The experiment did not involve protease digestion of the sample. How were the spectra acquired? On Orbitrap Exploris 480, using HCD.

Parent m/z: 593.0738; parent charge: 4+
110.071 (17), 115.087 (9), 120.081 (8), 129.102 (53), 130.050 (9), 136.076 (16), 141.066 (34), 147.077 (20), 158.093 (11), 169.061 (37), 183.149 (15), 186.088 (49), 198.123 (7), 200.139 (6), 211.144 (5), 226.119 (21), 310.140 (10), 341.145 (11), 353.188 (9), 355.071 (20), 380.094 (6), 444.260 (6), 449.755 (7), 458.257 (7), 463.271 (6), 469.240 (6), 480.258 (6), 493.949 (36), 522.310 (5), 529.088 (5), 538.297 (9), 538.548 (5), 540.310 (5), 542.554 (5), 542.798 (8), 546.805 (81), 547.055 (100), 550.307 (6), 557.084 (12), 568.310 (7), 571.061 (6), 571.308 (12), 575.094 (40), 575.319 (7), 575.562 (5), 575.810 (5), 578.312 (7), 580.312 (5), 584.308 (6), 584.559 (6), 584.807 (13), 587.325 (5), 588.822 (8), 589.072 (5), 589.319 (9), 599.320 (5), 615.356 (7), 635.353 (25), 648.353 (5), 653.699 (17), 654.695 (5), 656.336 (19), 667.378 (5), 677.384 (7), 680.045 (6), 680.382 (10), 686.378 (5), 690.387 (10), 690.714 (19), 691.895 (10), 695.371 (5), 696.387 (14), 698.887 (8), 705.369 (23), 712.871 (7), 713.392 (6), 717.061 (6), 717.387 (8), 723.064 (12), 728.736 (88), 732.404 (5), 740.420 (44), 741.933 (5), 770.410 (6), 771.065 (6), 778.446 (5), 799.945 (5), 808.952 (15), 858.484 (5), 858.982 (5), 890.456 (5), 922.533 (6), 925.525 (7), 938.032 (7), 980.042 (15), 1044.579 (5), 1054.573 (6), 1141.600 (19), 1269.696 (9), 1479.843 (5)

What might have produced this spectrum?
ANPQDKVHPIKSEFIRAKYQ
Conf.: 0.99
Could also be: nothing close

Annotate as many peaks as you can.
y18++++ isotope (547.055), y18+++ (728.736), y18++++ (546.805), b2 (186.088), y12++ (740.420), b2-NH3 (169.061), y12+++ (493.949), y10++ (635.353), int PQDKVH (705.369), int PQ (226.119), y1 (147.077), y9 (1141.600), y16+++ (653.699), immonium H (110.071), immonium Y (136.076), y16++ (980.042), int PI-CO (183.149), y13++ (808.952), y17+++ (696.387), y9++ (571.308), a2 (158.093), int PQD (341.145), y2 (310.140), y11++ (691.895), y10 (1269.696), y1-NH3 (130.050), parent-NH3++++ 2nd isotope (589.319), immonium F (120.081), parent-NH3++++ (588.822), y19++++ (575.319), int PQ-CO (198.123), int PQDKV (568.310), y15+++ (615.356), y7 (925.525), int AK (200.139), int PQDK (469.240), y15++ (922.533), y7++ (463.271), y8 (1054.573), int DKVH (480.258), y14++ isotope (858.982), b8 (890.456), parent-NH3++++ isotope (589.072), y13-H2O++ (799.945), int PI (211.144), y5-NH3 (648.353), y12 (1479.843), y14++ (858.484)